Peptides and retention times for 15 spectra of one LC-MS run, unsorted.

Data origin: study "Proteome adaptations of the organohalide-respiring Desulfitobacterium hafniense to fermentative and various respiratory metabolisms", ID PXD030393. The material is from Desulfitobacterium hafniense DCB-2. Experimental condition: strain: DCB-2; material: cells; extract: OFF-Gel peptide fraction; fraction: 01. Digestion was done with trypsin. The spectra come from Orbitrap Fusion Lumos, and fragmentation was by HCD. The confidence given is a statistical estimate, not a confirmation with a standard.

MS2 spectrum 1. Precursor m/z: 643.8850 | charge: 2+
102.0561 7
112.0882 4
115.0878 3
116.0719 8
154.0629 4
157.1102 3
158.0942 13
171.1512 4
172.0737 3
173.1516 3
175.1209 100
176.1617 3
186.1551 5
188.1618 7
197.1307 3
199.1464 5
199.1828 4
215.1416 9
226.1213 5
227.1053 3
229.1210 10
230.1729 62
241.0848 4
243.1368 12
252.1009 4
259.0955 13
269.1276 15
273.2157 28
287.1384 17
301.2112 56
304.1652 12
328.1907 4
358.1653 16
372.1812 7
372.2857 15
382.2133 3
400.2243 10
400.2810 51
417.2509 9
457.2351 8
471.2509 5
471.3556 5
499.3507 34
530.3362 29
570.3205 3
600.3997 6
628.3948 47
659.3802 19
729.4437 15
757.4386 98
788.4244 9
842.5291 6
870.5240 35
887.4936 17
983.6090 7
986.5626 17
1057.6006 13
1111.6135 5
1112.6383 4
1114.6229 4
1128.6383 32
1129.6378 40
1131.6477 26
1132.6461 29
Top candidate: [TMT6plex]-AVVEEIIER (0.99)
Annotation:
imm E 102.0561
imm R-NH3 112.0882
y(1)-H2O 157.1102
y(1)-NH3 158.0942
int(VV-CO) 171.1512
y(1) 175.1209
int(VV) 199.1464
int(EI-CO) 215.1416
int(VE) 229.1210
cleaved tag 230.1729
int(EE-H2O) 241.0848
int(EI) 243.1368
int(EE) 259.0955
a(1) 273.2157
y(2)-NH3 287.1384
b(1) 301.2112
y(2) 304.1652
int(VVE) 328.1907
int(VEE) 358.1653
int(EEI) 372.1812
a(2) 372.2857
y(3)-NH3 400.2243
b(2) 400.2810
y(3) 417.2509
int(VVEE) 457.2351
int(VEEI) 471.2509
a(3) 471.3556
b(3) 499.3507
y(4) 530.3362
a(4) 600.3997
b(4) 628.3948
y(5) 659.3802
a(5) 729.4437
b(5) 757.4386
y(6) 788.4244
a(6) 842.5291
b(6) 870.5240
y(7) 887.4936
b(7) 983.6090
y(8) 986.5626
RT (min): 89.6

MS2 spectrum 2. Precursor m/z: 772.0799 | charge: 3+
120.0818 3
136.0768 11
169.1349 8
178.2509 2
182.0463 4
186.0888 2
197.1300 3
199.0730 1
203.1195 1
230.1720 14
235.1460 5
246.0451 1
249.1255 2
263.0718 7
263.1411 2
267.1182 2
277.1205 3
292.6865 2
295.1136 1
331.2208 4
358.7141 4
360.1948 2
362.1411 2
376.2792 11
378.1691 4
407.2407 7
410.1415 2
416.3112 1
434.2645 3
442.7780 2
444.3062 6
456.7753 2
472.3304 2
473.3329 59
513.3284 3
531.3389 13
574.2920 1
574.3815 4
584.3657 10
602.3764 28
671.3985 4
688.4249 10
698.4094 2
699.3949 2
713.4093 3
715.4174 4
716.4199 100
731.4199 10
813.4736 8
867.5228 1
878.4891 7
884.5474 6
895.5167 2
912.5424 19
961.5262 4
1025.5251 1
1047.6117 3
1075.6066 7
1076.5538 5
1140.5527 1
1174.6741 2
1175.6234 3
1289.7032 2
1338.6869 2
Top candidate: [TMT6plex]-TLSANPVYVDM[Oxidation]FEEPK[TMT6plex] (0.99)
Annotation:
imm F 120.0818
imm Y 136.0768
int(PV-CO) 169.1349
int(AN) 186.0888
int(PV) 197.1300
cleaved tag 230.1720
int(VY-CO) 235.1460
int(FE-CO) 249.1255
int(DM[Oxidation]) 263.0718
int(VY) 263.1411
int(M[Oxidation]F-CO) 267.1182
int(FE) 277.1205
y(3)-H2O++ 292.6865
int(M[Oxidation]F) 295.1136
b(1) 331.2208
int(PVY) 360.1948
int(VDM[Oxidation]) 362.1411
y(1) 376.2792
int(YVD) 378.1691
int(DM[Oxidation]F) 410.1415
a(2) 416.3112
b(2) 444.3062
y(2) 473.3329
b(3)-H2O 513.3284
b(3) 531.3389
int(PVYVD) 574.2920
a(4) 574.3815
b(4)-H2O 584.3657
b(4) 602.3764
a(5) 688.4249
b(5)-H2O 698.4094
b(5)-NH3 699.3949
y(4)-H2O 713.4093
b(5) 716.4199
y(4) 731.4199
b(6) 813.4736
y(5) 878.4891
a(7) 884.5474
b(7)-NH3 895.5167
b(7) 912.5424
y(6)-CH4SO 961.5262
y(6) 1025.5251
a(8) 1047.6117
b(8) 1075.6066
y(7)-CH4SO 1076.5538
y(7) 1140.5527
b(9) 1174.6741
y(8)-CH4SO 1175.6234
b(10) 1289.7032
y(9)-CH4SO 1338.6869
RT (min): 95.4

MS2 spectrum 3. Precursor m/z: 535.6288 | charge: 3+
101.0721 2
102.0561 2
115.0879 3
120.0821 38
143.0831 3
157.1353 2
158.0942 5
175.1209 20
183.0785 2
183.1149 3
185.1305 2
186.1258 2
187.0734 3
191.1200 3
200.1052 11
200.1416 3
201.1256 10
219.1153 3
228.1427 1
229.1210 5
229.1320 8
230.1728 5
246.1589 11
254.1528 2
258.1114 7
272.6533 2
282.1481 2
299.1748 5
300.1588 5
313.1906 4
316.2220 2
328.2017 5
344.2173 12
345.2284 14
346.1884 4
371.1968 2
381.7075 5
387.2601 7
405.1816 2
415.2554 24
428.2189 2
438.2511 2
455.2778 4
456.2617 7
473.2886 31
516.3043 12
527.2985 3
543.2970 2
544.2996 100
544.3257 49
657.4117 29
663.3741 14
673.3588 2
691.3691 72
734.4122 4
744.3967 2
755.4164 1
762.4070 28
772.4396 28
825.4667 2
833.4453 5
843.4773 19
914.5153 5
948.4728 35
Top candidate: [TMT6plex]-NAEFAADLAQVAR (0.99)
Annotation:
imm Q 101.0721
imm E 102.0561
int(AA-CO) 115.0879
imm F 120.0821
int(AA) 143.0831
int(LA-CO) 157.1353
y(1)-NH3 158.0942
y(1) 175.1209
int(LA) 185.1305
int(AD) 187.0734
int(FA-CO) 191.1200
int(AQ) 200.1052
int(DL-CO) 201.1256
int(FA) 219.1153
int(DL) 229.1210
y(2)-NH3 229.1320
cleaved tag 230.1728
y(2) 246.1589
int(AAD) 258.1114
int(AQV) 299.1748
int(ADL) 300.1588
int(LAQ) 313.1906
a(1) 316.2220
y(3)-NH3 328.2017
b(1) 344.2173
y(3) 345.2284
int(AADL) 371.1968
a(2) 387.2601
int(FAAD) 405.1816
b(2) 415.2554
int(DLAQ) 428.2189
y(4)-H2O 455.2778
y(4)-NH3 456.2617
y(4) 473.2886
a(3) 516.3043
y(5)-NH3 527.2985
b(3) 544.2996
y(5) 544.3257
y(6) 657.4117
a(4) 663.3741
b(4)-H2O 673.3588
b(4) 691.3691
a(5) 734.4122
b(5)-H2O 744.3967
y(7)-NH3 755.4164
b(5) 762.4070
y(7) 772.4396
y(8)-H2O 825.4667
b(6) 833.4453
y(8) 843.4773
y(9) 914.5153
b(7) 948.4728
RT (min): 91.4

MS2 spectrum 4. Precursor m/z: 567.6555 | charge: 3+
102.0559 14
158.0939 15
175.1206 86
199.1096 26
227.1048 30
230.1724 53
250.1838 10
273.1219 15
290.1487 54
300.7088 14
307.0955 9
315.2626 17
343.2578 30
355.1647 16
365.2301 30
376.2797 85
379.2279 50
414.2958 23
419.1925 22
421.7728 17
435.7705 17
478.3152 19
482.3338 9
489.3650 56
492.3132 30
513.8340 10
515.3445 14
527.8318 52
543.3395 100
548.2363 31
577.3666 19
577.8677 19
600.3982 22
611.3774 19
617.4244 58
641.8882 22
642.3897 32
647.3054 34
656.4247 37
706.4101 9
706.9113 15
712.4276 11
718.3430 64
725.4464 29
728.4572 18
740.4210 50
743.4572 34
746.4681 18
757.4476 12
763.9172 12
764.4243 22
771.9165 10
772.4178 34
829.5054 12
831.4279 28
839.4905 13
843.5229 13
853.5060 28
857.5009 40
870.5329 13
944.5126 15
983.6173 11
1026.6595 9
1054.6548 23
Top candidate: [TMT6plex]-LREELLAVEEDR (0.99)
Annotation:
imm E 102.0559
y(1)-NH3 158.0939
y(1) 175.1206
cleaved tag 230.1724
b(2)++ 250.1838
y(2)-NH3 273.1219
y(2) 290.1487
a(1) 315.2626
b(1) 343.2578
b(4)++ 379.2279
y(3) 419.1925
b(5)++ 435.7705
b(2)-NH3 482.3338
b(6)++ 492.3132
b(7)++ 527.8318
y(4) 548.2363
b(8)++ 577.3666
b(8)++ iso1 577.8677
b(3)-NH3 611.3774
b(9)++ 641.8882
b(9)++ iso1 642.3897
y(5) 647.3054
b(10)++ 706.4101
b(10)++ iso1 706.9113
y(6) 718.3430
b(4)-NH3 740.4210
b(4) 757.4476
b(11)++ 763.9172
y(7) 831.4279
b(5)-NH3 853.5060
b(5) 870.5329
y(8) 944.5126
b(6) 983.6173
a(7) 1026.6595
b(7) 1054.6548
RT (min): 85.7

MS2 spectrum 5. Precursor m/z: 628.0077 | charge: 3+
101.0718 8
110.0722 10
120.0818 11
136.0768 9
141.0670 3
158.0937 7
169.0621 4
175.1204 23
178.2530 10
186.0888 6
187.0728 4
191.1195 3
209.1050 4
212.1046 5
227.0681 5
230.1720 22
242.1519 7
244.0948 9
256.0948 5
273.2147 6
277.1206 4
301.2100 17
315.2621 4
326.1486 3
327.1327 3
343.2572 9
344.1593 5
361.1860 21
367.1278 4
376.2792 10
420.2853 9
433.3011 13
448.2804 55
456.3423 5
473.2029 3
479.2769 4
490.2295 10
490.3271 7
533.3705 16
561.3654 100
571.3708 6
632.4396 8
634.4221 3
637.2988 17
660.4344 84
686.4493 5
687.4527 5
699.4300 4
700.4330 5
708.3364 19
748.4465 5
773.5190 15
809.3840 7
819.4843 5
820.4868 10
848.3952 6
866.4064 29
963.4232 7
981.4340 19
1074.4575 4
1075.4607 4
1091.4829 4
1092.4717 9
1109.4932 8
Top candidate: [TMT6plex]-AFLVLQDGTAFEGER (0.99)
Annotation:
imm Q 101.0718
imm F 120.0818
y(1)-NH3 158.0937
int(EG-H2O) 169.0621
y(1) 175.1204
int(EG) 187.0728
cleaved tag 230.1720
int(LQ) 242.1519
int(QD) 244.0948
a(1) 273.2147
int(FE) 277.1206
b(1) 301.2100
y(3)-NH3 344.1593
y(3) 361.1860
a(2) 420.2853
b(2) 448.2804
y(4)-NH3 473.2029
y(4) 490.2295
a(3) 533.3705
b(3) 561.3654
a(4) 632.4396
y(5) 637.2988
b(4) 660.4344
y(6) 708.3364
b(5) 773.5190
y(7) 809.3840
y(8)-H2O 848.3952
y(8) 866.4064
y(9)-H2O 963.4232
y(9) 981.4340
y(10)-H2O 1091.4829
y(10)-NH3 1092.4717
y(10) 1109.4932
RT (min): 105.0

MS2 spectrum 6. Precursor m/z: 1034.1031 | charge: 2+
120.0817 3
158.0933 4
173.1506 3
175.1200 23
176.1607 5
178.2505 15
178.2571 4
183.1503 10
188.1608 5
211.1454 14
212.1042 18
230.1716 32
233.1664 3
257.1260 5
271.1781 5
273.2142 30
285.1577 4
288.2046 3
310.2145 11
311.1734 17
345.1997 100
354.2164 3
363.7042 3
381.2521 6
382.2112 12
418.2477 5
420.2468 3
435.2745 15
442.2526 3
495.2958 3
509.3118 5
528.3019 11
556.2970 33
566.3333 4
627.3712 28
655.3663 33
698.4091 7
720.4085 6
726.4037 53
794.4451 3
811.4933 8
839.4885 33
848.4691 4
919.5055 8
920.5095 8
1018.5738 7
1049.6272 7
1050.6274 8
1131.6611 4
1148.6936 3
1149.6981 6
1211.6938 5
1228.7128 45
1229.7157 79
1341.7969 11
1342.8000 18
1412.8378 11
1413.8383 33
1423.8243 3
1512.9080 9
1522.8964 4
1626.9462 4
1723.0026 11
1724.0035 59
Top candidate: [TMT6plex]-DPNVALPLVAQGVEFLR (0.99)
Annotation:
imm F 120.0817
y(1)-NH3 158.0933
y(1) 175.1200
int(LP-CO) 183.1503
int(LP) 211.1454
int(PN) 212.1042
cleaved tag 230.1716
int(AQG) 257.1260
y(2)-NH3 271.1781
int(NVA) 285.1577
y(2) 288.2046
int(PLV) 310.2145
int(PNV) 311.1734
b(1) 345.1997
int(VALP) 381.2521
int(PNVA) 382.2112
y(3)-NH3 418.2477
y(3) 435.2745
b(2) 442.2526
int(PNVAL) 495.2958
int(PLVAQ) 509.3118
a(3) 528.3019
b(3) 556.2970
y(10)++ 566.3333
a(4) 627.3712
b(4) 655.3663
y(13)-NH3++ 698.4091
y(6) 720.4085
b(5) 726.4037
a(6) 811.4933
b(6) 839.4885
y(7) 848.4691
y(8) 919.5055
y(8) iso1 920.5095
y(9) 1018.5738
b(8) 1049.6272
b(8) iso1 1050.6274
y(10) 1131.6611
b(9) 1148.6936
y(11)-NH3 1211.6938
y(11) 1228.7128
y(12) 1341.7969
y(12) iso1 1342.8000
y(13) 1412.8378
y(16) 1723.0026
RT (min): 122.1

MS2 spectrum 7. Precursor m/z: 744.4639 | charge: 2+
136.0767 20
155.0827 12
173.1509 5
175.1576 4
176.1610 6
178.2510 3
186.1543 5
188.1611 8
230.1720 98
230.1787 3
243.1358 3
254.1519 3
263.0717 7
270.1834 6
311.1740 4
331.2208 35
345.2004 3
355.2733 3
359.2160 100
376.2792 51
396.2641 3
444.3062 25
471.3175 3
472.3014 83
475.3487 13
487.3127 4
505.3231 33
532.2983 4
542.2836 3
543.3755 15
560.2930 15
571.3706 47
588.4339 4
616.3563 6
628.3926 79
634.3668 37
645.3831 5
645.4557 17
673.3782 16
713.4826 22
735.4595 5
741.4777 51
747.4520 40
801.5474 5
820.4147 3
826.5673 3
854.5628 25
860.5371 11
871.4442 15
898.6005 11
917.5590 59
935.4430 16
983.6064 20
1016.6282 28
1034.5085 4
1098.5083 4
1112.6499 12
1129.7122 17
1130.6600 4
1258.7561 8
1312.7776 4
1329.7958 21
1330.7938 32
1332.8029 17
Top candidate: [TMT6plex]-ELVGIIEEK[TMT6plex] (0.99)
Annotation:
cleaved tag 230.1720
int(IE) 243.1358
int(LVG) 270.1834
a(1) 331.2208
b(1) 359.2160
y(1) 376.2792
a(2) 444.3062
b(2) 472.3014
y(2)-H2O 487.3127
y(2) 505.3231
a(3) 543.3755
b(3) 571.3706
y(3)-H2O 616.3563
b(4) 628.3926
y(3) 634.3668
a(5) 713.4826
p-H2O++ 735.4595
b(5) 741.4777
y(4) 747.4520
a(6) 826.5673
b(6) 854.5628
y(5) 860.5371
y(6) 917.5590
b(7) 983.6064
y(7) 1016.6282
b(8) 1112.6499
y(8) 1129.7122
RT (min): 97.6

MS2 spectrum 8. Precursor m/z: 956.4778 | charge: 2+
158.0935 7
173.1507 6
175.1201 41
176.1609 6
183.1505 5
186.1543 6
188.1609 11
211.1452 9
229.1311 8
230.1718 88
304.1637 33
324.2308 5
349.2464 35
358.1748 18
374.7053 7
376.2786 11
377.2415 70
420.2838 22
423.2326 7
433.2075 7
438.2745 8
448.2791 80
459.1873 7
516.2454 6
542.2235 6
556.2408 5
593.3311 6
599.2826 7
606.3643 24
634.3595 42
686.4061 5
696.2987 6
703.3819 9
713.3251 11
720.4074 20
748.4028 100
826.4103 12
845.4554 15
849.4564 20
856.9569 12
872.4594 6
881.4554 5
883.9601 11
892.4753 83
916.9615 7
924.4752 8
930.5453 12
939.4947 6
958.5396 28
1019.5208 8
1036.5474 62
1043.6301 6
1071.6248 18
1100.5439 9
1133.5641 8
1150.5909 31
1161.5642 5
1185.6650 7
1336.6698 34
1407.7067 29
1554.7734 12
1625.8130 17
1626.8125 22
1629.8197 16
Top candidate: [TMT6plex]-FAWNPLINM[Oxidation]M[Oxidation]EER (0.99)
Annotation:
y(1)-NH3 158.0935
y(1) 175.1201
int(PL-CO) 183.1505
int(PL) 211.1452
cleaved tag 230.1718
y(2) 304.1637
int(PLI) 324.2308
a(1) 349.2464
b(1) 377.2415
a(2) 420.2838
y(3) 433.2075
int(NPLI) 438.2745
b(2) 448.2791
y(4)-CH4SO 516.2454
a(3) 606.3643
b(3) 634.3595
a(4) 720.4074
b(4) 748.4028
b(5) 845.4554
p-CH4SO++ 924.4752
a(6) 930.5453
b(6) 958.5396
a(7) 1043.6301
b(7) 1071.6248
y(9)-CH4SO 1100.5439
b(8) 1185.6650
RT (min): 103.2

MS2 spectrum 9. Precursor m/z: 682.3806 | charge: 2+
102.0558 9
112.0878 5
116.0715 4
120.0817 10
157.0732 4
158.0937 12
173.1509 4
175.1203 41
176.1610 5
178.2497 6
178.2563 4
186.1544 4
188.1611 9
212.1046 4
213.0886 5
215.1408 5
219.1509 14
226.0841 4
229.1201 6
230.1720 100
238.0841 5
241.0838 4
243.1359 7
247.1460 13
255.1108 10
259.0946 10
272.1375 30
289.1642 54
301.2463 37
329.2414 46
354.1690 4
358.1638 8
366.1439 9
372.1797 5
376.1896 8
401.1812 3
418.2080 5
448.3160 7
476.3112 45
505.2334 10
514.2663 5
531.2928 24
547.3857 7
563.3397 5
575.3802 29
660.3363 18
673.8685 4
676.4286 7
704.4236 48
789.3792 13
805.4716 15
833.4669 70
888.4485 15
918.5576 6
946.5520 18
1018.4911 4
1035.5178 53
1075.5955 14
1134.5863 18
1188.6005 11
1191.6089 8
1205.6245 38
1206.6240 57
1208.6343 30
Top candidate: [TMT6plex]-VFVEELENR (0.99)
Annotation:
imm E 102.0558
imm R-NH3 112.0878
imm F 120.0817
y(1)-NH3 158.0937
y(1) 175.1203
int(EL-CO) 215.1408
int(FV-CO) 219.1509
int(VE) 229.1201
cleaved tag 230.1720
int(EE-H2O) 241.0838
int(EL) 243.1359
int(FV) 247.1460
int(EE) 259.0946
y(2)-NH3 272.1375
y(2) 289.1642
a(1) 301.2463
b(1) 329.2414
int(EEL-H2O) 354.1690
int(VEE) 358.1638
int(EEL) 372.1797
int(FVE) 376.1896
y(3)-NH3 401.1812
y(3) 418.2080
a(2) 448.3160
b(2) 476.3112
int(FVEE) 505.2334
y(4)-NH3 514.2663
y(4) 531.2928
a(3) 547.3857
b(3) 575.3802
y(5) 660.3363
p-NH3++ 673.8685
a(4) 676.4286
b(4) 704.4236
y(6) 789.3792
a(5) 805.4716
b(5) 833.4669
y(7) 888.4485
a(6) 918.5576
b(6) 946.5520
y(8)-NH3 1018.4911
y(8) 1035.5178
b(7) 1075.5955
RT (min): 90.2

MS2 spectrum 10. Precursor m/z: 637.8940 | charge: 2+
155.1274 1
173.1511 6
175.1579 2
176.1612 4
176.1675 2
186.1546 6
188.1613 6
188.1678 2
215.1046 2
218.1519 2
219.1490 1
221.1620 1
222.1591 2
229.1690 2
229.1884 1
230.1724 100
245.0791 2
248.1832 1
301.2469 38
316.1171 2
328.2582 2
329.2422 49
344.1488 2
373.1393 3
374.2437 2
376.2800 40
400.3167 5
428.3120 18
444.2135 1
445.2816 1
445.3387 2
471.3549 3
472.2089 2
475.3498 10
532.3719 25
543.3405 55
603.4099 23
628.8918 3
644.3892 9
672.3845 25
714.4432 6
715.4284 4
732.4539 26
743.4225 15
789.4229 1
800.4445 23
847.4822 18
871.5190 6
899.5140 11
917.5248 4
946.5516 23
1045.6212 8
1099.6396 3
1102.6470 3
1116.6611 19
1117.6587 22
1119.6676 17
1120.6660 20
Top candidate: [TMT6plex]-VVDEAGVK[TMT6plex] (0.99)
Annotation:
int(VD) 215.1046
cleaved tag 230.1724
int(DE) 245.0791
a(1) 301.2469
int(DEA) 316.1171
b(1) 329.2422
int(VDE) 344.1488
int(DEAG) 373.1393
y(1) 376.2800
a(2) 400.3167
b(2) 428.3120
y(2) 475.3498
y(3) 532.3719
b(3) 543.3405
y(4) 603.4099
p-H2O++ 628.8918
a(4) 644.3892
b(4) 672.3845
y(5)-H2O 714.4432
y(5)-NH3 715.4284
y(5) 732.4539
b(5) 743.4225
b(6) 800.4445
y(6) 847.4822
a(7) 871.5190
b(7) 899.5140
y(7) 946.5516
RT (min): 69.2

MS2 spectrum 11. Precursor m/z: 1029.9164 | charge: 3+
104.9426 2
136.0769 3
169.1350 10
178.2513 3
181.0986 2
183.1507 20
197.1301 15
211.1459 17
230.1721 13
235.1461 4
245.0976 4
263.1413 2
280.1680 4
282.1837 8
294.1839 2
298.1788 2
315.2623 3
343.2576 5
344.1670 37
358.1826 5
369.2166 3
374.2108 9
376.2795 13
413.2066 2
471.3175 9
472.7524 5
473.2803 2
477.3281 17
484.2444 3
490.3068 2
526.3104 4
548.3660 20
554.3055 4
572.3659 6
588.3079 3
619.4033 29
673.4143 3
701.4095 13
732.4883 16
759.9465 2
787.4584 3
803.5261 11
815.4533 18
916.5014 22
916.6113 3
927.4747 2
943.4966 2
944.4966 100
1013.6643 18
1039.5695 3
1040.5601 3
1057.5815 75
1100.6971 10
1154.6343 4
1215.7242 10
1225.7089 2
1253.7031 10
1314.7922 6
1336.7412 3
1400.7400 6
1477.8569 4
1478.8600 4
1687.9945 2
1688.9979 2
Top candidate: [TMT6plex]-LQTENEIPVM[Oxidation]PIYVDSPLAIAATK[TMT6plex] (0.99)
Annotation:
imm Y 136.0769
int(PV-CO) 169.1350
int(IP-CO) 183.1507
int(PV) 197.1301
int(IP) 211.1459
cleaved tag 230.1721
int(YV-CO) 235.1461
int(M[Oxidation]P) 245.0976
int(YV) 263.1413
int(SPL-H2O) 280.1680
int(PLA) 282.1837
int(SPL) 298.1788
a(1) 315.2623
b(1) 343.2576
int(PVM[Oxidation]) 344.1670
int(M[Oxidation]PI) 358.1826
int(SPLA) 369.2166
int(PIY) 374.2108
y(1) 376.2795
int(DSPL) 413.2066
b(2) 471.3175
int(PIYV) 473.2803
y(2) 477.3281
y(3) 548.3660
int(PVM[Oxidation]PI) 554.3055
b(3) 572.3659
int(PIYVD) 588.3079
y(4) 619.4033
a(4) 673.4143
b(4) 701.4095
y(5) 732.4883
y(13)-NH3++ 787.4584
y(6) 803.5261
b(5) 815.4533
a(6) 916.5014
y(7) 916.6113
b(6)-NH3 927.4747
b(6) 944.4966
y(8) 1013.6643
b(7)-H2O 1039.5695
b(7)-NH3 1040.5601
b(7) 1057.5815
y(9) 1100.6971
b(8) 1154.6343
y(10) 1215.7242
a(9) 1225.7089
b(9) 1253.7031
y(11) 1314.7922
b(10)-CH4SO 1336.7412
b(10) 1400.7400
y(12) 1477.8569
y(12) iso1 1478.8600
y(14) 1687.9945
y(14) iso1 1688.9979
RT (min): 119.1

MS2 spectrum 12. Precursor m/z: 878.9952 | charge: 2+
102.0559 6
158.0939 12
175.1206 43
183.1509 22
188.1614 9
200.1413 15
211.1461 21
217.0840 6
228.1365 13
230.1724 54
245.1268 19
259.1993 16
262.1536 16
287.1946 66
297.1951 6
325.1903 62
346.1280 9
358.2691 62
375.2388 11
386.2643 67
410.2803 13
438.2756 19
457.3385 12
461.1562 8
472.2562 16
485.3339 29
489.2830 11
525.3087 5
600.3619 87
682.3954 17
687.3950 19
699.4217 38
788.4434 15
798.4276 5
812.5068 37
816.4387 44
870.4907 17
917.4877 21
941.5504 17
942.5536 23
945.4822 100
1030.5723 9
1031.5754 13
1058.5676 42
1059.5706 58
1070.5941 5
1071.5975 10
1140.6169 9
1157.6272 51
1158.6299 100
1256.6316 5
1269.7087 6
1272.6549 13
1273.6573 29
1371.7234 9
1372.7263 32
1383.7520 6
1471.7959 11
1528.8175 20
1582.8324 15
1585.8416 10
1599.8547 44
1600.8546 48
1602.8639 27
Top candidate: [TMT6plex]-GVVDSEELPLNISR (0.99)
Annotation:
imm E 102.0559
y(1)-NH3 158.0939
y(1) 175.1206
int(LP-CO) 183.1509
int(LN-CO) 200.1413
int(LP) 211.1461
int(SE) 217.0840
int(LN) 228.1365
cleaved tag 230.1724
y(2)-NH3 245.1268
a(1) 259.1993
y(2) 262.1536
b(1) 287.1946
int(PLN) 325.1903
int(SEE) 346.1280
a(2) 358.2691
y(3) 375.2388
b(2) 386.2643
int(LPLN) 438.2756
a(3) 457.3385
int(DSEE) 461.1562
y(4)-NH3 472.2562
b(3) 485.3339
y(4) 489.2830
int(PLNIS) 525.3087
b(4) 600.3619
y(6)-NH3 682.3954
b(5) 687.3950
y(6) 699.4217
a(6) 788.4434
b(6)-H2O 798.4276
y(7) 812.5068
b(6) 816.4387
a(7) 917.4877
y(8) 941.5504
b(7) 945.4822
a(8) 1030.5723
b(8) 1058.5676
y(9) 1070.5941
y(10) 1157.6272
y(11) 1272.6549
y(12) 1371.7234
RT (min): 92.6

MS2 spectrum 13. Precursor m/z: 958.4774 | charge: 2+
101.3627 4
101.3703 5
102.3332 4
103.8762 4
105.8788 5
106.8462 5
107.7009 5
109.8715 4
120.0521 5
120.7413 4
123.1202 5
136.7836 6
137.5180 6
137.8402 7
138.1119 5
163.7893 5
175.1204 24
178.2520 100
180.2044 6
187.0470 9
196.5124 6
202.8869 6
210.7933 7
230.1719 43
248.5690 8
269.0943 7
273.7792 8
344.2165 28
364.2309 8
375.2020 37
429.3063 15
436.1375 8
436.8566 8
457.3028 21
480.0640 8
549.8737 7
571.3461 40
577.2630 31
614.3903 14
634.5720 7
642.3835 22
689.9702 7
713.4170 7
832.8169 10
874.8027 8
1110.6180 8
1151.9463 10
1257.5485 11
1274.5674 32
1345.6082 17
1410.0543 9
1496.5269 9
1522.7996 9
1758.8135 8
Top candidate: [TMT6plex]-NLNAPGSVQNDSDAER (0.99)
Annotation:
y(1) 175.1204
cleaved tag 230.1719
b(1) 344.2165
y(3) 375.2020
a(2) 429.3063
b(2) 457.3028
b(3) 571.3461
y(5) 577.2630
a(4) 614.3903
b(4) 642.3835
b(9) 1110.6180
y(12)-NH3 1257.5485
y(12) 1274.5674
y(13) 1345.6082
RT (min): 60.7

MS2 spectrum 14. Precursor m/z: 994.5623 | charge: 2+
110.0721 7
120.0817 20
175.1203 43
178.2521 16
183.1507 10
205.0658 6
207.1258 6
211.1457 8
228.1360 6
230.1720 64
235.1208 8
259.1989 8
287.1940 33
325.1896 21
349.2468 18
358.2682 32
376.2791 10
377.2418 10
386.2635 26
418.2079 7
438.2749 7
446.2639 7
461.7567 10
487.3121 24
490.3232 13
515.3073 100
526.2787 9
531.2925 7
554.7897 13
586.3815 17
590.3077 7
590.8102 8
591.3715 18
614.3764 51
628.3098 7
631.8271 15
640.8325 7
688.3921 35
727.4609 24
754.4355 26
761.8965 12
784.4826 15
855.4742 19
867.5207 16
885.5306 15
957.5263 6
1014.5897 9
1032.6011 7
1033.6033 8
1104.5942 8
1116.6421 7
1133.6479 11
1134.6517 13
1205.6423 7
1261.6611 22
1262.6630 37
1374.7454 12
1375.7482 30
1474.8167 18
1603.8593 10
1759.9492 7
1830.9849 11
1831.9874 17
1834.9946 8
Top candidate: [TMT6plex]-GVEVIGTFTPINLAGDR (0.99)
Annotation:
imm F 120.0817
y(1) 175.1203
int(PI-CO) 183.1507
int(PI) 211.1457
int(IN) 228.1360
cleaved tag 230.1720
a(1) 259.1989
b(1) 287.1940
int(PIN) 325.1896
a(2) 358.2682
b(2) 386.2635
y(4) 418.2079
int(PINL) 438.2749
a(3) 487.3121
b(3) 515.3073
y(5) 531.2925
a(4) 586.3815
b(4) 614.3764
y(6)-NH3 628.3098
b(5) 727.4609
b(6) 784.4826
y(8) 855.4742
b(7)-H2O 867.5207
b(7) 885.5306
b(8)-H2O 1014.5897
b(8) 1032.6011
b(8) iso1 1033.6033
b(9) 1133.6479
b(9) iso1 1134.6517
y(12) 1261.6611
y(13) 1374.7454
RT (min): 110.1

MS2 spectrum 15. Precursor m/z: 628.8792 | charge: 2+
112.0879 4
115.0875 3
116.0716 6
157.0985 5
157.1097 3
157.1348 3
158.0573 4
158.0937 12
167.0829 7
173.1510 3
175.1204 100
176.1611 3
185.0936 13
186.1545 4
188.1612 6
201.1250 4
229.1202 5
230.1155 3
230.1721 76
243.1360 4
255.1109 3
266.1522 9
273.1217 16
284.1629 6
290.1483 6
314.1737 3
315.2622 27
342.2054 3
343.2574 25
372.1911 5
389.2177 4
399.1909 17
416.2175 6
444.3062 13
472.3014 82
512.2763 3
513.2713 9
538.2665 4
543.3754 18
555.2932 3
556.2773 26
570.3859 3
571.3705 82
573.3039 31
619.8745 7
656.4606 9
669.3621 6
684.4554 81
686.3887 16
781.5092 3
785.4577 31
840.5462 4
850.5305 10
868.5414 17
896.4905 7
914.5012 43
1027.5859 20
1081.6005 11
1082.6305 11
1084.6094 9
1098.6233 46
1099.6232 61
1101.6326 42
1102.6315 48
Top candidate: [TMT6plex]-IEVLPSVDR (0.99)
Annotation:
imm R-NH3 112.0879
int(PS-CO) 157.0985
y(1)-H2O 157.1097
y(1)-NH3 158.0937
int(PS-H2O) 167.0829
y(1) 175.1204
int(PS) 185.0936
int(EV-CO) 201.1250
int(EV) 229.1202
y(4)-NH3++ 230.1155
cleaved tag 230.1721
int(PSV-H2O) 266.1522
y(2)-NH3 273.1217
int(PSV) 284.1629
y(2) 290.1483
a(1) 315.2622
int(EVL) 342.2054
b(1) 343.2574
y(3)-NH3 372.1911
y(3) 389.2177
int(PSVD) 399.1909
a(2) 444.3062
b(2) 472.3014
a(3) 543.3754
y(5)-H2O 555.2932
y(5)-NH3 556.2773
b(3) 571.3705
y(5) 573.3039
p-H2O++ 619.8745
a(4) 656.4606
y(6)-NH3 669.3621
b(4) 684.4554
y(6) 686.3887
b(5) 781.5092
y(7) 785.4577
a(6) 840.5462
b(6)-H2O 850.5305
b(6) 868.5414
y(8)-H2O 896.4905
y(8) 914.5012
b(8) 1082.6305
RT (min): 86.8